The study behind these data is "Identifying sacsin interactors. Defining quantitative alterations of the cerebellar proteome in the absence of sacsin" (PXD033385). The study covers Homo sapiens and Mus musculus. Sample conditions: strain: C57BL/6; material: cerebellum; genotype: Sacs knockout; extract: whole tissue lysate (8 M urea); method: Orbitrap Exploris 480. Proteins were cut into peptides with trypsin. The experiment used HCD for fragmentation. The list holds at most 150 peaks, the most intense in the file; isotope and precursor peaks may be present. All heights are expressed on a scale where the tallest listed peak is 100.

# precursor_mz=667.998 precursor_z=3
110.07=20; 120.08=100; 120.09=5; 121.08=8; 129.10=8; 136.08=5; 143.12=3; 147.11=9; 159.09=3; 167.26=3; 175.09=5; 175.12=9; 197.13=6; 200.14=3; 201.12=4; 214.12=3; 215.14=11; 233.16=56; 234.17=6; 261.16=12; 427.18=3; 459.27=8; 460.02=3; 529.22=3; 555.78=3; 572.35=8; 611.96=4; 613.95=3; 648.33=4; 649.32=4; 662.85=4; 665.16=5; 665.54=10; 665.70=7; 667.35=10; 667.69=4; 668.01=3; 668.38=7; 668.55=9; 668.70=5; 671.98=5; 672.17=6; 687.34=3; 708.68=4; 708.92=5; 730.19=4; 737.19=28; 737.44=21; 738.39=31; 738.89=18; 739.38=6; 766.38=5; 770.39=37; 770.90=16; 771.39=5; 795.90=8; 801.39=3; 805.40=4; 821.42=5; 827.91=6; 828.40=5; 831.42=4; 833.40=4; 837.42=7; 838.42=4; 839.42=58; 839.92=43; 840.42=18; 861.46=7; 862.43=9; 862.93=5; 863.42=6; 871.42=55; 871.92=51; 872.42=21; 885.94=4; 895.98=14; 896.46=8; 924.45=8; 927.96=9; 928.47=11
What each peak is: 120.08 [imm F]; 121.08 [imm F iso1]; 159.09 [imm W]; 175.12 [y1]; 201.12 [internal-LS]; 233.16 [a2]; 234.17 [a2 iso1]; 261.16 [b2]; 459.27 [y4]; 572.35 [y5]; 738.39 [y12-CH4SO^2+]; 738.89 [y12-CH4SO^2+ iso1]; 770.39 [y12^2+]; 770.90 [y12^2+ iso1]; 771.39 [y12^2+ iso2]; 795.90 [y13-CH4SO^2+]; 827.91 [y13^2+]; 828.40 [y13^2+ iso1]; 839.42 [y14-CH4SO^2+]; 839.92 [y14-CH4SO^2+ iso1]; 840.42 [y14-CH4SO^2+ iso2]; 861.46 [y7]; 871.42 [y14^2+]; 871.92 [y14^2+ iso1]; 872.42 [y14^2+ iso2]; 927.96 [y15^2+]; 928.47 [y15^2+ iso1]
Interpretation: FLSDFRDLM(ox)SW(ox)INGIR
Certainty: 75%
Observed mass: 2000.972 Da